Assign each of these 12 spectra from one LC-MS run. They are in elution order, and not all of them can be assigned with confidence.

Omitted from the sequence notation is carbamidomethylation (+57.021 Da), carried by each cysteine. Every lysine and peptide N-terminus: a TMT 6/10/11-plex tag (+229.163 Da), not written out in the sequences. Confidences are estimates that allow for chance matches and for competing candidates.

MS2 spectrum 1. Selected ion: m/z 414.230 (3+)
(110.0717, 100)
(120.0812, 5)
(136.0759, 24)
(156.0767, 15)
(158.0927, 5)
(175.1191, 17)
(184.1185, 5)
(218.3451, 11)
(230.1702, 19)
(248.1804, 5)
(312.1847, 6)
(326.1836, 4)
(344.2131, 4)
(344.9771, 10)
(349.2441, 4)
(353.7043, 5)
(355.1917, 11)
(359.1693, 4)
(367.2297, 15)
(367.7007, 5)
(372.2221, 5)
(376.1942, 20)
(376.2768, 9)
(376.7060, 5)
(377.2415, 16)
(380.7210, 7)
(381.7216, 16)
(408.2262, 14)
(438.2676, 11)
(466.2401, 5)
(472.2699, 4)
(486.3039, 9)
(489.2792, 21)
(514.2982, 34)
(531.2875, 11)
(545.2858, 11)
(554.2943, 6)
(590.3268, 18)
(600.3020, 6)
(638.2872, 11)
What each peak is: H immonium = 110.0717, F immonium = 120.0812, y1-NH3+ = 158.0927, y1+ = 175.1191, intact tag = 230.1702, b3++ = 326.1836, a1+ = 349.2441, y7-H2O++ = 355.1917, y4-NH3+ = 359.1693, b4-H2O++ = 367.7007, y4+ = 376.1942, b4++ = 376.7060, b1+ = 377.2415, precursor-H2O+++ = 408.2262, a2+ = 486.3039, y5+ = 489.2792, b2+ = 514.2982, y6+ = 590.3268
Peptide candidates: {"FHHTIGGSR": "high"}
Mods: only the fixed ones
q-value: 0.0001

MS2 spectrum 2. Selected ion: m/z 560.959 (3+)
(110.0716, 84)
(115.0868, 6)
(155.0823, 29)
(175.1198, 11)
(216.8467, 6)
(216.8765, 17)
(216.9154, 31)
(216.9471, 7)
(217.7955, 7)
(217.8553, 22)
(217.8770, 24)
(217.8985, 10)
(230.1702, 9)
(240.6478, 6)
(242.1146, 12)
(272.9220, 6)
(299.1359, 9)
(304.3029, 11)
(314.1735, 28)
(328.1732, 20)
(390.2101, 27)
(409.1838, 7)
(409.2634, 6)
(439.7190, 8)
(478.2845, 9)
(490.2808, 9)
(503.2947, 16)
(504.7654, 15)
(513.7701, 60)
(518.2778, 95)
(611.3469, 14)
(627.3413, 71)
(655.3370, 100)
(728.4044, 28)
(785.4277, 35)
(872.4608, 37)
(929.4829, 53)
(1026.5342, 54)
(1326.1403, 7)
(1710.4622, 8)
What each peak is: H immonium = 110.0716, internal PG = 155.0823, y1+ = 175.1198, intact tag = 230.1702, internal PGS = 242.1146, internal PGSG = 299.1359, b5++ = 328.1732, y4+ = 390.2101, b8-H2O++ = 439.7190, a4+ = 490.2808, y5+ = 503.2947, y11-H2O++ = 504.7654, y11++ = 513.7701, b4+ = 518.2778, a5+ = 627.3413, b5+ = 655.3370, y7+ = 728.4044, y8+ = 785.4277, y9+ = 872.4608, y10+ = 929.4829, y11+ = 1026.5342
Peptide candidates: {"SSGGHPGSGPQLGTGR": "high"}
Mods: only the fixed ones
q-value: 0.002
Protein: PDZ domain-containing protein GIPC1 (Gipc1, Q9Z254)

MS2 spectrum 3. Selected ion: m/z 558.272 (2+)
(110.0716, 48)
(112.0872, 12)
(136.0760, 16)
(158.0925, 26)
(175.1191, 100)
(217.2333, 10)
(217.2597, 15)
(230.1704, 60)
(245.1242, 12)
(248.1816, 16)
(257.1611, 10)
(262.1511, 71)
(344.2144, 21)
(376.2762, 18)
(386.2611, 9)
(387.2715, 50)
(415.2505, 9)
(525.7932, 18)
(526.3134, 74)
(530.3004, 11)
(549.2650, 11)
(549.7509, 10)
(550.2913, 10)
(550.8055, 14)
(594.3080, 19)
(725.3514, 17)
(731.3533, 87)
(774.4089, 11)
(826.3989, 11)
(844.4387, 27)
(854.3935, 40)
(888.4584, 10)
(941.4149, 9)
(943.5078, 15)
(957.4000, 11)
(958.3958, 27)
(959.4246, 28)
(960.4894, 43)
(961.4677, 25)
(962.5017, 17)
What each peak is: R-NH3 immonium = 112.0872, Y immonium = 136.0760, y1-NH3+ = 158.0925, y1+ = 175.1191, intact tag = 230.1704, y2-NH3+ = 245.1242, y2+ = 262.1511, b1+ = 344.2144, precursor-H2O++ = 549.2650, b3+ = 594.3080, b4+ = 725.3514, a5+ = 826.3989, b5+ = 854.3935, b6+ = 941.4149
Peptide candidates: {"NYSMESR": "high"}
Mods: only the fixed ones
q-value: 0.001

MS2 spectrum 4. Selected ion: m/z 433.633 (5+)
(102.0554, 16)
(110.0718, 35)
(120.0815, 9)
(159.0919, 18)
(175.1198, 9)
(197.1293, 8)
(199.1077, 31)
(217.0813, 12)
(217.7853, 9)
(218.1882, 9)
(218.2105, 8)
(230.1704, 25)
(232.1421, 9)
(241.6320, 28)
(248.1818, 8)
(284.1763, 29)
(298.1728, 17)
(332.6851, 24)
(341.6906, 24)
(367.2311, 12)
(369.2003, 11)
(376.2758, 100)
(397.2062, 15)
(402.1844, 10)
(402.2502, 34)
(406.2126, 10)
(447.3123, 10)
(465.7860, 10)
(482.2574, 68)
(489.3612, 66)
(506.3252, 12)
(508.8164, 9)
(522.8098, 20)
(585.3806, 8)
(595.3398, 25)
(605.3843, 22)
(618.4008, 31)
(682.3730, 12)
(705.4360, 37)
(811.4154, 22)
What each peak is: E immonium = 102.0554, H immonium = 110.0718, W immonium = 159.0919, y1+ = 175.1198, intact tag = 230.1704, y2+ = 232.1421, y3+ = 369.2003, y7-H2O++ = 402.1844, b4++ = 465.7860, b5++ = 522.8098
Peptide candidates: {"EVDKNWLEGEHHGR": "fairly high"}
Mods: only the fixed ones
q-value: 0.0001
Protein: Vinexin (Sorbs3, A6HTJ5)
Probably co-isolated: HDLSELK (3+), giving y1+ = 376.2758, b2+ = 482.2574, y2+ = 489.3612, b3+ = 595.3398, y3+ = 618.4008, b4+ = 682.3730, y4+ = 705.4360, b5+ = 811.4154

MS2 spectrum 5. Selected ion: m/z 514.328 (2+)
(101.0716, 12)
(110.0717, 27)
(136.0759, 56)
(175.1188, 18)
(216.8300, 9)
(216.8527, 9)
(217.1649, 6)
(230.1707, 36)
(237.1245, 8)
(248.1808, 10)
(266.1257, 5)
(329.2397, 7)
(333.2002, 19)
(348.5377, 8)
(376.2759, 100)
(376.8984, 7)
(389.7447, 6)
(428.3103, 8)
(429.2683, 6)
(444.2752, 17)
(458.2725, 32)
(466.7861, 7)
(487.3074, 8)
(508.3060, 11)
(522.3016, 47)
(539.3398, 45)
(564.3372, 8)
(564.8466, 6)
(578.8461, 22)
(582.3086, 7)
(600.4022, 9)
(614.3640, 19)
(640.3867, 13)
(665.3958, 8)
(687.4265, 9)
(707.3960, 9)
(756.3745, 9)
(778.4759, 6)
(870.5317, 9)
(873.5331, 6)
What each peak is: Q immonium = 101.0716, y1+ = 175.1188, intact tag = 230.1707, b1+ = 329.2397, b2+ = 428.3103
Peptide candidates: {"VVPLSQR": "fairly high"}
Mods: only the fixed ones
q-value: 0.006
Protein: Serine-protein kinase ATM (Atm, A0ABK0LQX5)
Probably co-isolated: SGLLSVSSGAAAHR (3+), giving b3+ = 487.3074, y6+ = 582.3086, b5+ = 687.4265, y8+ = 756.3745

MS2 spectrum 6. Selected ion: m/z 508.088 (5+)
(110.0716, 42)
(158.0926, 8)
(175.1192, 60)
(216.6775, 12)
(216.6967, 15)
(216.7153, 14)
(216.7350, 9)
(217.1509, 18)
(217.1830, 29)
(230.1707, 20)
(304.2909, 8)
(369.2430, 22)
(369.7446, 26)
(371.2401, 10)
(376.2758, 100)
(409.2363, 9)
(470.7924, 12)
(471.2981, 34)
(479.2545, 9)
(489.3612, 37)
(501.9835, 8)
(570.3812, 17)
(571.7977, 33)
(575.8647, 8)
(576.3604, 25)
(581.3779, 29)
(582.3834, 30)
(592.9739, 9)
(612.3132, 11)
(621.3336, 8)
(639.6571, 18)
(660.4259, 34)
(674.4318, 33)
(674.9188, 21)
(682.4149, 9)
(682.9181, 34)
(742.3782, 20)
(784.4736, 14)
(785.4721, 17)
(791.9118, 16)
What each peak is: H immonium = 110.0716, intact tag = 230.1707, y1+ = 376.2758, b6++ = 479.2545, y2+ = 489.3612, b8++ = 571.7977, b15+++ = 592.9739, b9-H2O++ = 612.3132, b9++ = 621.3336, b12++ = 742.3782, b13++ = 791.9118
Peptide candidates: {"IMRPDDANVAGNVHGGTILK": "fairly high"}
Mods: only the fixed ones
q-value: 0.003
Protein: Cytosolic acyl coenzyme A thioester hydrolase (Acot7, Q64559)
Probably co-isolated: LQVVDRPLPVR (3+), giving y1+ = 175.1192, y3+ = 371.2401, b3+ = 570.3812, y5+ = 581.3779, b5+ = 784.4736

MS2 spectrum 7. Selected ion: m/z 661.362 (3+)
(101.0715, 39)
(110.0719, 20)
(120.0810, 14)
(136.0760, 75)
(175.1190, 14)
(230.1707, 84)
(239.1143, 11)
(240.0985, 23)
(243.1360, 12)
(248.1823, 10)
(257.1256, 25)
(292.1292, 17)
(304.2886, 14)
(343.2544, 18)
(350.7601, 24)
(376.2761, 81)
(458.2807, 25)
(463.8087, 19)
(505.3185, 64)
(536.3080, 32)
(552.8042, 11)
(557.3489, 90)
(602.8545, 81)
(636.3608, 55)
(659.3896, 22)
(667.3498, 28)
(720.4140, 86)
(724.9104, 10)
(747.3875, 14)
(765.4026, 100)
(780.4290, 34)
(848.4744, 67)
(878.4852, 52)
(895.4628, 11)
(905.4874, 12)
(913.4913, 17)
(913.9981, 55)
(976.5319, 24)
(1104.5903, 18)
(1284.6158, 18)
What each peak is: Q immonium = 101.0715, Y immonium = 136.0760, intact tag = 230.1707, internal IE = 243.1360, internal QQ = 257.1256, internal YQ = 292.1292, y1+ = 376.2761, b2+ = 458.2807, y2+ = 505.3185, b3+ = 557.3489, y3+ = 636.3608, b4+ = 720.4140, y4-H2O+ = 747.3875, y4+ = 765.4026, b5+ = 848.4744, y5+ = 878.4852, b6+ = 976.5319, b7+ = 1104.5903
Peptide candidates: {"VEVYQQQIEMEK": "high"}
Mods: only the fixed ones
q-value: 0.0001
Protein: Microtubule-actin cross-linking factor 1 (Macf1, D3ZHV2)
Probably co-isolated: LKPEYDIMCK (3+), giving y2+ = 536.3080, y3+ = 667.3498, y4+ = 780.4290, y5+ = 895.4628, y8+ = 1284.6158

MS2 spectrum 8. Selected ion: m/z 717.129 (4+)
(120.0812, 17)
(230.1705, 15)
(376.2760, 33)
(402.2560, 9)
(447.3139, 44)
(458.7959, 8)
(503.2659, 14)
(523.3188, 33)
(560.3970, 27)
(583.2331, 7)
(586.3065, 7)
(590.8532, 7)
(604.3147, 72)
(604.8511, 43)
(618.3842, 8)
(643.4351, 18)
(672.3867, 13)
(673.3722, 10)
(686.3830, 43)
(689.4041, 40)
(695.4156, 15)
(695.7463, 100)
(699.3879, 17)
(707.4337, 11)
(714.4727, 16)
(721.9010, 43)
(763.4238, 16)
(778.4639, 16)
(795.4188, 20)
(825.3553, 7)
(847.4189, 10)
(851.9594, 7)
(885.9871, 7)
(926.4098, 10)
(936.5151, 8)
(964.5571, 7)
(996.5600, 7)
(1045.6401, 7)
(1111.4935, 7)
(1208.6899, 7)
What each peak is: F immonium = 120.0812, intact tag = 230.1705, b6+ = 847.4189, y17++ = 885.9871, y18++ = 936.5151
Peptide candidates: {"TLGECGFTSQTARPQAPATVGLAFR": "low"}
Probably co-isolated: KSEIEYYAM(+15.99)LAK (3+), giving y1+ = 376.2760, y2+ = 447.3139, y3+ = 560.3970, y4+ = 707.4337, y5+ = 778.4639, b6+ = 1208.6899

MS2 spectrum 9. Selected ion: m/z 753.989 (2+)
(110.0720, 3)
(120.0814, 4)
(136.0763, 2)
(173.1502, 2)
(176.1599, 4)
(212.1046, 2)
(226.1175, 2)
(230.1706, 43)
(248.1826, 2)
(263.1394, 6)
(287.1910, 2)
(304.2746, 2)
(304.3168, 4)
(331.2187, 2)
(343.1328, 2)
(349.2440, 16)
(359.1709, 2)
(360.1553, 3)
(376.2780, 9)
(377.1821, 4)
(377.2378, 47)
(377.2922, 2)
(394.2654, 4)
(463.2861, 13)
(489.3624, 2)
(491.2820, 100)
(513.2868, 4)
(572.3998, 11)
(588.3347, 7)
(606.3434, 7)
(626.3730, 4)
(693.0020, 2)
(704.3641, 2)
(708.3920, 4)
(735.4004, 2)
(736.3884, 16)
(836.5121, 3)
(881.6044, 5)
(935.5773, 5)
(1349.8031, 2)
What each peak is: intact tag = 230.1706, b1+ = 287.1910, y1+ = 376.2780, b3+ = 513.2868, y3+ = 572.3998, b4+ = 626.3730, b6+ = 836.5121, y6+ = 881.6044, b7+ = 935.5773
Peptide candidates: {"GPELPLVPVK": "fairly high"}
Mods: only the fixed ones
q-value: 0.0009
Protein: U5 small nuclear ribonucleoprotein 40 kDa protein (Snrnp40, D4A944)

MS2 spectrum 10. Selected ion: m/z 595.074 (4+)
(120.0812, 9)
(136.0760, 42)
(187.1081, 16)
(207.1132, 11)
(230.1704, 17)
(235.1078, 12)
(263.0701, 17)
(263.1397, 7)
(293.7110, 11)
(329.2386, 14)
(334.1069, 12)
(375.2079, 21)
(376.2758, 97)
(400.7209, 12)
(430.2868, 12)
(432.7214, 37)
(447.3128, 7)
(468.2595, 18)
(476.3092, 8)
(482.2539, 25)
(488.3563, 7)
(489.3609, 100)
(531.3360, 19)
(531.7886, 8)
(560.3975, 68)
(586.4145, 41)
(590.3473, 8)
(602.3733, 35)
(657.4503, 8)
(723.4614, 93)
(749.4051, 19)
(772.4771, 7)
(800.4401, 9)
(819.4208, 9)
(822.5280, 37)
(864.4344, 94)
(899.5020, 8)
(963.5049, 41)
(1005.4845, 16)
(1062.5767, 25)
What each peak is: F immonium = 120.0812, intact tag = 230.1704, y3++ = 293.7110, b1+ = 329.2386, y1+ = 376.2758, b2+ = 476.3092, y2+ = 489.3609, y3+ = 586.4145, b3+ = 590.3473, y4+ = 657.4503, y5+ = 772.4771, b5+ = 819.4208, b7+ = 1005.4845
Peptide candidates: {"VFNNDADLSGITEDAPLK": "high"}
Mods: only the fixed ones
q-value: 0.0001
Protein: Alpha-1-antiproteinase (Serpina1, P17475)
Probably co-isolated: TVTAM(+15.99)DVVYALK (3+), giving b2+ = 430.2868, b3+ = 531.3360, y3+ = 560.3975, b4+ = 602.3733, y4+ = 723.4614, b5+ = 749.4051, y5+ = 822.5280, b6+ = 864.4344, b7+ = 963.5049, b8+ = 1062.5767

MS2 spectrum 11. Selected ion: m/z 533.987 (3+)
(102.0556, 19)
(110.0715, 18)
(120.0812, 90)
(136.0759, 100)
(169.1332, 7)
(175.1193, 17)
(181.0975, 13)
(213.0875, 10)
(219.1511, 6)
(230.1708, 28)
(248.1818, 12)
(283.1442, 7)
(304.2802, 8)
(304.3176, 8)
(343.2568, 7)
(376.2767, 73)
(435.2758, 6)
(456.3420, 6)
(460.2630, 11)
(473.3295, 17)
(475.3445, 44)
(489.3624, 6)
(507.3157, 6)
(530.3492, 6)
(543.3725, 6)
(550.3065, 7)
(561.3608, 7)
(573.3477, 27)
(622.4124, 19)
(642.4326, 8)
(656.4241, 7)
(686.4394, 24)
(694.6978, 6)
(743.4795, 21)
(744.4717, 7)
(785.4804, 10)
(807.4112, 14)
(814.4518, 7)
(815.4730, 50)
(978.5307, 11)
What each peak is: E immonium = 102.0556, F immonium = 120.0812, Y immonium = 136.0759, intact tag = 230.1708, y1+ = 376.2767, b2+ = 460.2630, y2+ = 475.3445, b3+ = 573.3477, y3+ = 622.4124, b4+ = 686.4394, y4+ = 785.4804, b5+ = 815.4730, b6+ = 978.5307
Peptide candidates: {"TELLEYFVK": "high"}
Mods: only the fixed ones
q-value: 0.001
Protein: E3 ubiquitin/ISG15 ligase TRIM25 (Trim25, Q6P7B3)

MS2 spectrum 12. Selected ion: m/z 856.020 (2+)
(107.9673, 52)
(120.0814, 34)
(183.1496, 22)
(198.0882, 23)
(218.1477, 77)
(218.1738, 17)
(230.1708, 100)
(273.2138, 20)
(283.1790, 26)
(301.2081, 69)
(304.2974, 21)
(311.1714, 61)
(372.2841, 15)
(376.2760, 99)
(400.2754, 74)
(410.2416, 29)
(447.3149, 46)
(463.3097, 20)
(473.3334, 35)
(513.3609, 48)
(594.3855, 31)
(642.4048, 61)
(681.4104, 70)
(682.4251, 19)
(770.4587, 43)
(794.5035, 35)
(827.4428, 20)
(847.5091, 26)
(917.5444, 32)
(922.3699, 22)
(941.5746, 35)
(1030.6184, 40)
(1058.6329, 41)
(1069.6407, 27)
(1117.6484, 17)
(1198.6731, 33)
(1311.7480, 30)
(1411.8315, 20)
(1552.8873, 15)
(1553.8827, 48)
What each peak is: F immonium = 120.0814, intact tag = 230.1708, a1+ = 273.2138, b1+ = 301.2081, a2+ = 372.2841, y1+ = 376.2760, b2+ = 400.2754, y2+ = 447.3149, b3+ = 513.3609, y3+ = 594.3855, b4+ = 642.4048, y4+ = 681.4104, b5+ = 770.4587, y5+ = 794.5035, precursor-NH3++ = 847.5091, b6+ = 917.5444, y6+ = 941.5746, b7+ = 1030.6184, y7+ = 1069.6407, b8+ = 1117.6484, y8+ = 1198.6731, y9+ = 1311.7480
Peptide candidates: {"AVLEQFLSFAK": "fairly high"}
Mods: only the fixed ones
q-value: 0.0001
Protein: Neurobeachin (Nbea, A0A8I6AP41)

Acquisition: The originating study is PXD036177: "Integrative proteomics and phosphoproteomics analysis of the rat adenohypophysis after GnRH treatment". In terms of species, the sample is from Rattus norvegicus. Recorded for this sample: material: adenohypophysis; multiplexed conditions: negative control and GnRH (gonadorelin) treated. The digesting enzyme was trypsin. Data were collected with HCD fragmentation on Q Exactive HF.